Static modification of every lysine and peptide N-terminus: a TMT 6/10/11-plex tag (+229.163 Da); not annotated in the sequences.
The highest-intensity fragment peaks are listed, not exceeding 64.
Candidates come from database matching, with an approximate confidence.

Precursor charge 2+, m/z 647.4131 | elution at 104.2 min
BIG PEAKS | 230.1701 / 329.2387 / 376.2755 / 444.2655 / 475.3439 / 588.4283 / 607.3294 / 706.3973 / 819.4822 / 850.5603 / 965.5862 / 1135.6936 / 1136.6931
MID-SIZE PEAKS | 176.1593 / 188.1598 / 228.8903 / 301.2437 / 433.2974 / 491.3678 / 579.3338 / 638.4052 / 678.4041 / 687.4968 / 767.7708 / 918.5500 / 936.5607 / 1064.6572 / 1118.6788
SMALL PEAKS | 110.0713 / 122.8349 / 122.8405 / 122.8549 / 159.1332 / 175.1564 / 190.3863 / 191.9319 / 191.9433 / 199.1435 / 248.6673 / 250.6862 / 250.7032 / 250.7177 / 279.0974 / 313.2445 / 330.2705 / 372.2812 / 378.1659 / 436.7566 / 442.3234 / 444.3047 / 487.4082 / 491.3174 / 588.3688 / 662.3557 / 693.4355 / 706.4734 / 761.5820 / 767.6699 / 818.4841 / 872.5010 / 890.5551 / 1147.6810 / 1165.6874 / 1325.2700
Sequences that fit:
1) VDYVIVK, probability 0.99
Modifications: only the fixed ones
Chemical formula: C56[13C]8H106N10[15N]2O15
Theoretical neutral mass: 1292.8110 Da
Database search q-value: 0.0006
Taxon: Lacticaseibacillus rhamnosus
Observed mass: 1292.812 Da
Order not fixed by the main ion series: none
Peaks accounted for: cleaved tag 230.1701, internal-DY 279.0974, a1 301.2437, b1 329.2387, y1 376.2755, internal-DYV 378.1659, b2 444.2655, y2 475.3439, a3 579.3338, y3 588.4283, b3 607.3294, prec-18(2+) 638.4052, a4 678.4041, y4 687.4968, b4 706.3973, b5 819.4822, y5 850.5603, a6 890.5551, b6 918.5500, y6 965.5862

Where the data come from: Species sampled: Lacticaseibacillus rhamnosus. Vesicles lysed in 8 M urea, reduced with DTT, alkylated with iodoacetamide, trypsin digested, C18 desalted, TMT 6-plex labelled and pooled; nano-LC on PepMap C18 50 cm, 180 min gradient, Orbitrap Exploris 480. Recorded for this sample: strain: BS-Pro-8 (KCTC 15876BP); material: bacterial vesicles (extracellular vesicles and cell-derived vesicles, pooled); method: TMT 6-plex, nano-LC C18, Orbitrap Exploris 480; tmt channels: extracellular vesicles and cell-derived vesicles. The protein sample was treated with trypsin for digestion. Fragmentation type: HCD.